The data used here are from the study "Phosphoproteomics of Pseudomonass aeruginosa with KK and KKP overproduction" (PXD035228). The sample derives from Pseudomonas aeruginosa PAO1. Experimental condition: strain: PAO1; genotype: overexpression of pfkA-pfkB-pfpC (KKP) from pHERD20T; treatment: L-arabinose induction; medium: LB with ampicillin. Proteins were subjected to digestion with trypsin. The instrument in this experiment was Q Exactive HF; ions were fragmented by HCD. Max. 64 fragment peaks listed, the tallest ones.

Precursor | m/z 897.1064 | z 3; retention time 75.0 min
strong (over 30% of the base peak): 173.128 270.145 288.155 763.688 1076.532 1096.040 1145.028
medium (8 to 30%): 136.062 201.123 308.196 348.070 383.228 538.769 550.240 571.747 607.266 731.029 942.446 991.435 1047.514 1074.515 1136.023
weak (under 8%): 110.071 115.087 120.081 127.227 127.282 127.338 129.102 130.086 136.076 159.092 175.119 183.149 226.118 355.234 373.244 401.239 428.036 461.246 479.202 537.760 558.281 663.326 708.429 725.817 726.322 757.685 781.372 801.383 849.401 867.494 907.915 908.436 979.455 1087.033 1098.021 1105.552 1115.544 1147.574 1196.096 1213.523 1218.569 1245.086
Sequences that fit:
  SISLPPLPSATSSS(ph)HAPASSSSVGASAR (prob. 0.45)
  SISLPPLPSATSS(ph)SHAPASSSSVGASAR (prob. 0.15)
  SISLPPLPSATS(ph)SSHAPASSSSVGASAR (prob. 0.10)
  SISLPPLPSAT(ph)SSSHAPASSSSVGASAR (prob. 0.10)
Explained peaks, taking the likeliest candidate: imm H 110.071; a(2) 173.128; y(1) 175.119; b(2) 201.123; b(3)-H2O 270.145; b(3) 288.155; int(LPP) 308.196; a(4) 373.244; b(4)-H2O 383.228; b(4) 401.239; y(5) 461.246; y(12)++ 538.769; b(7) 708.429; y(15)++ 726.322; y(25)+++ 801.383; y(10) 908.436; y(21)-H3PO4++ 942.446; y(21)++ 991.435; y(23)-H3PO4++ 1047.514; y(12) 1076.532; y(24)-H3PO4++ 1096.040; y(24)-H2O++ 1136.023; y(24)++ 1145.028; y(13) 1147.574; y(26)-H3PO4++ 1196.096; y(26)++ 1245.086